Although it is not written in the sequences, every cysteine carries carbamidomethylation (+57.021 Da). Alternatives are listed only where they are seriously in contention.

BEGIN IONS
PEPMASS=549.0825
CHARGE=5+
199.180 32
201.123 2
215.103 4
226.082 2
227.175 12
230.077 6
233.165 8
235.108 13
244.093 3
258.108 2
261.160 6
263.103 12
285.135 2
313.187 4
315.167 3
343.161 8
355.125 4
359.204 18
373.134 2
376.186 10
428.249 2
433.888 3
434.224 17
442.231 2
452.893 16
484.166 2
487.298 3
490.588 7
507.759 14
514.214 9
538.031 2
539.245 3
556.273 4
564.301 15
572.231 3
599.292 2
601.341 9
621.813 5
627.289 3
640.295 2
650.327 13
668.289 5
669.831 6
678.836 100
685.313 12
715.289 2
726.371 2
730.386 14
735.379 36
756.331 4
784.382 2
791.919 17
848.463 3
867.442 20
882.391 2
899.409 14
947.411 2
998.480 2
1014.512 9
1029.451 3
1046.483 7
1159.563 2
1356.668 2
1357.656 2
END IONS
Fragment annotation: int(IL-CO) 199.180; int(VD) 215.103; int(EN-H2O) 226.082; int(IL) 227.175; int(GGD) 230.077; int(FI-CO) 233.165; int(DF-CO) 235.108; int(EN) 244.093; int(QE) 258.108; int(FI) 261.160; int(DF) 263.103; int(FH) 285.135; b3 313.187; int(NEV) 343.161; int(ENE-H2O) 355.125; y3 359.204; int(ENE) 373.134; int(DFI) 376.186; y11+++ 433.888; y7++ 434.224; b4 442.231; y12+++ 452.893; y4 487.298; y13+++ 490.588; y8++ 507.759; b5-NH3 539.245; b5 556.273; y9++ 564.301; y5 601.341; y10++ 621.813; y11++ 650.327; b6-NH3 668.289; y12-H2O++ 669.831; y12++ 678.836; b6 685.313; y13-H2O++ 726.371; y6 730.386; y13++ 735.379; b7 784.382; y14++ 791.919; y15++ 848.463; y7 867.442; b8-NH3 882.391; b8 899.409; y8 1014.512; b9-NH3 1029.451; b9 1046.483; b10 1159.563; y12 1356.668
Top candidate: LAQENEVDFILLGGDLFHENKPSR
Reliability: secure, 99%
Modified residues: none
Calculated mass: 2740.3820 Da
Explained intensity: 93%
Backbone bonds with an ion: 19 of 23
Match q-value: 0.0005
Organism: Homo sapiens
Observed mass: 2740.376 Da
Order taken from the database: L1-Q3, P22-R24

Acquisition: The sample comes from Homo sapiens. Conditions of this sample: material: purified recombinant MRN complex with ATM and DNA; strain: Expi293F (expression host); treatment: BS3 crosslinking with 80 bp dsDNA, ATP and ATM; extract: in-gel trypsin digest. Proteins were digested with trypsin. Mass spectrometer: Orbitrap Exploris 480. The peak lists were processed by MaxQuant, which moves fragments of known charge to their 1+ m/z.